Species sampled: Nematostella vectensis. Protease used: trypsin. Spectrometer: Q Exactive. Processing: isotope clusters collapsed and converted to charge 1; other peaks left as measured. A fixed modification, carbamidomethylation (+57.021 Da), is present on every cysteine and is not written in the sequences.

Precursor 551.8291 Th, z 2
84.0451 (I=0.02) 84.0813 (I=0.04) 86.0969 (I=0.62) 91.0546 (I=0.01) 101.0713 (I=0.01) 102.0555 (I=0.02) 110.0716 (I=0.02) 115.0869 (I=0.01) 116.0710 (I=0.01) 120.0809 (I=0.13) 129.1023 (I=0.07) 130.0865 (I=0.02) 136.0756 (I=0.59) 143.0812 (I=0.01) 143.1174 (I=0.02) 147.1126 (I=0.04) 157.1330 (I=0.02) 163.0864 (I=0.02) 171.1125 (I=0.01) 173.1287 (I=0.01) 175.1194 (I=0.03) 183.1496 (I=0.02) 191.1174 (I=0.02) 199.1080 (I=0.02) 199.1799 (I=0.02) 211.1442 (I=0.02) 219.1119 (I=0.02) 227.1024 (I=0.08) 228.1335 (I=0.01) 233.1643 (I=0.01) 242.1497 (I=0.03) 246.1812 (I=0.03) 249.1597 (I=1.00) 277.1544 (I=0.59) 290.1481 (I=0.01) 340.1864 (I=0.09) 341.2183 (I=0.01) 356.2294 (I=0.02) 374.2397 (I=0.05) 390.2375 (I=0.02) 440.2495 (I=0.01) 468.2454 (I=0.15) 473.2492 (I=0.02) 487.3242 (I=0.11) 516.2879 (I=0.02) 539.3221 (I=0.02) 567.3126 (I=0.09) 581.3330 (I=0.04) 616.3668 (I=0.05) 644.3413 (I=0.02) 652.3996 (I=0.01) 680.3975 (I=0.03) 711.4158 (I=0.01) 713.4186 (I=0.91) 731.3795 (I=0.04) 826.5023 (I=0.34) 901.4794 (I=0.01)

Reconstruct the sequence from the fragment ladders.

A neutral mass of 1101.644 Da follows from the precursor at m/z 551.8291 with charge 2+.

y ladder from the C-terminus, baseline water + proton = 19.018:
y1 147.1126: +128.0948 = K
y2 246.1812: +99.0686 = V
y3 374.2397: +128.0585 = Q
y4 487.3242: +113.0845 = L/I
y5 616.3668: +129.0426 = E
y6 713.4186: +97.0518 = P
y7 826.5023: +113.0837 = L/I
Delta mass, final y ion to intact peptide (MH+): 276.15 = a gap consistent with L/I + Y

From a start of one proton (1.007), the b ions read from the N-terminal end:
b2 277.1544: +276.1471 = a gap consistent with L/I + Y
b3 390.2375: +113.0831 = L/I

Reading, N- to C-terminus: (276.1471 Da)LPELQVK (unresolved stretches are given as masses). Read L as L or I.

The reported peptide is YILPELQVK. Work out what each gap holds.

Gap 276.1471 -> YI (276.147)
Total: 1101.643 Da calculated, 1101.644 Da from the precursor.

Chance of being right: 99%
Ion assignments: 147.11 [y1], 246.18 [y2], 374.24 [y3], 487.32 [y4], 616.37 [y5], 713.42 [y6], 826.50 [y7], 277.15 [b2], 390.24 [b3], 129.10 [y1-H2O], 130.09 [y1-NH3], 356.23 [y3-H2O], 249.16 [a2], 183.15 [int. LP-CO], 199.11 [int. PE-CO], 211.14 [int. LP], 227.10 [int. PE], 228.13 [int. QV], 242.15 [int. LQ], 340.19 [int. LPE], 341.22 [int. LQV], 468.25 [int. PELQ], 567.31 [int. PELQV], 84.05 [Imm-E-H2O], 84.08 [Imm-K-NH3], 86.10 [Imm-L/I], 101.07 [Imm-Q], 102.06 [Imm-E], 136.08 [Imm-Y]